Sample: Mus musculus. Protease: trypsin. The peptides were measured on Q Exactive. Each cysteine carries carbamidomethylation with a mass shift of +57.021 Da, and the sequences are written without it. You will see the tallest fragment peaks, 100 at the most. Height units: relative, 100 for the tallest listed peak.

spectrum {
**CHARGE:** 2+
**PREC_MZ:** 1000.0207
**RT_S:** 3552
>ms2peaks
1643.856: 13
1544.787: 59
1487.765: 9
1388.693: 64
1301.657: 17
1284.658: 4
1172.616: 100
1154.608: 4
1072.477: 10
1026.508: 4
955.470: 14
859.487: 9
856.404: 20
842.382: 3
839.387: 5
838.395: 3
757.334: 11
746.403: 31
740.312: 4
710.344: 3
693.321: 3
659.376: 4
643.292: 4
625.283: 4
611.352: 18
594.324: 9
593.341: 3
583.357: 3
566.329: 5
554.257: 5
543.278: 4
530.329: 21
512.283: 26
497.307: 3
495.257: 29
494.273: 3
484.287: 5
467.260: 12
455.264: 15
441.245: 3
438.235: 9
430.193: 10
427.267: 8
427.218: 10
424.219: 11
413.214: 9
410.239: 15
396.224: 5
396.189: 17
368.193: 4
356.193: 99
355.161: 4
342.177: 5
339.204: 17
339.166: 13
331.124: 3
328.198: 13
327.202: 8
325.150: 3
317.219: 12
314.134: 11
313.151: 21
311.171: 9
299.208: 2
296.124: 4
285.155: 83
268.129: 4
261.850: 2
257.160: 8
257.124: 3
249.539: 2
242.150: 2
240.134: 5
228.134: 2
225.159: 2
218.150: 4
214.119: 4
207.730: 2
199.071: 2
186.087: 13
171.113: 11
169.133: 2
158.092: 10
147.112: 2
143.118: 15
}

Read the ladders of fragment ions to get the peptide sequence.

The neutral mass of the precursor (m/z 1000.0207, 2+) is 1998.027 Da.

y-ion ladder, read starting at the C-terminus, from H2O plus a proton (19.018):
y1 147.112: +128.094 = K
y2 218.150: +71.038 = A
y3 317.219: +99.069 = V
y5 530.329: +213.110 = a gap consistent with G + R, or N + V
y6 659.376: +129.047 = E
y7 746.403: +87.027 = S
y8 859.487: +113.084 = L/I
y? 1172.616: +313.129 = a gap (residues unknown)
y? 1301.657: +129.041 = E
y? 1388.693: +87.036 = S
y? 1487.765: +99.072 = V
y? 1544.787: +57.022 = G
y? 1643.856: +99.069 = V
Last y ion to MH+: 355.18 = a gap (residues unknown)

From the N-terminus, the b series, with one proton (1.007) as its origin:
b2 171.113: +170.106 = a gap consistent with A + V, or G + L/I
b3 285.155: +114.042 = N
b4 356.193: +71.038 = A
b5 455.264: +99.071 = V
b6 512.283: +57.019 = G
b7 611.352: +99.069 = V

From these steps alone: <170.106>NAVGVSE<313.129>LSE<213.110>VAK. Leu and Ile weigh the same, so both are written L.

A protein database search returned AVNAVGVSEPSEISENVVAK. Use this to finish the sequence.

170.106 = AV (calculated 170.106)
313.129 = PSE (calculated 313.127)
213.110 = NV (calculated 213.111)
Calculated mass 1998.027 Da; observed 1998.027 Da.

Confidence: high
Assigned peaks: 1172.62 y11 | 356.19 b4 | 285.16 b3 | 1388.69 y13 | 1544.79 y15 | 746.40 y7 | 495.26 b6-NH3 | 512.28 b6 | 530.33 y5 | 611.35 b7 | 1301.66 y12 | 143.12 a2 | 455.26 b5 | 1643.86 y16 | 186.09 int(NA) | 328.20 a4 | 339.17 b4-NH3 | 317.22 y3 | 314.13 int(SEP) | 171.11 b2 | 158.09 int(NA-CO) | 430.19 int(SENV) | 427.22 int(PSEI) | 594.32 b7-NH3 | 859.49 y8 | 1487.77 y14 | 438.24 b5-NH3 | 427.27 a5 | 257.16 a3 | 327.20 int(AVGV) | 342.18 int(NAVG) | 484.29 a6 | 218.15 y2 | 214.12 int(VN) | 296.12 int(SEP-H2O) | 643.29 int(PSEISE) | 1154.61 y11-H2O | 659.38 y6 | 268.13 b3-NH3 | 331.12 int(SEN) | 583.36 a7 | 593.34 b7-H2O | 494.27 b6-H2O | 299.21 y3-H2O | 228.13 int(AVG) | 147.11 y1